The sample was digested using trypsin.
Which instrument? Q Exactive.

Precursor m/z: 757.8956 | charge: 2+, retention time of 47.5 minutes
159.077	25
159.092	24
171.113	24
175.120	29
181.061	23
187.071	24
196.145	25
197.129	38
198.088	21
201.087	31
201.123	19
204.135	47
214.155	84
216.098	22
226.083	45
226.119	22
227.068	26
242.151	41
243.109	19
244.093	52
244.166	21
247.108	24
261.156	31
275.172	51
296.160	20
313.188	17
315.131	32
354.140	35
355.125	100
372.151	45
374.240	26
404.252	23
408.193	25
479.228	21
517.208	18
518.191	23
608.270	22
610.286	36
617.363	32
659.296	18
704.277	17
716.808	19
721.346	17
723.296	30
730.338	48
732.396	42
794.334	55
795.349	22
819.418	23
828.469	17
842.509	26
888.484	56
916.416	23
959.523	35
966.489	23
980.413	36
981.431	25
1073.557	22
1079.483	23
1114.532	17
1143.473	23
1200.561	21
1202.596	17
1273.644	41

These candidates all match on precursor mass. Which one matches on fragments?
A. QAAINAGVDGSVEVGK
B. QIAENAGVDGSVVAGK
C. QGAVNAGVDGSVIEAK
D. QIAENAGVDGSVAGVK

Choose B, QIAENAGVDGSVVAGK. Matched b and y ions: 1 for A, 12 for B, 0 for C and 10 for D.

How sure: 99%
Annotation: y2 (204.135); y3 (275.172); y4 (374.240); y7 (617.363); y8 (732.396); y10 (888.484); y11 (959.523); y12 (1073.557); y13 (1202.596); y14 (1273.644); b2 (242.151); b3 (313.188); b3-NH3 (296.160); b6-NH3 (610.286); a2 (214.155); NAG internal (243.109); AEN internal (315.131); ENAG internal (372.151)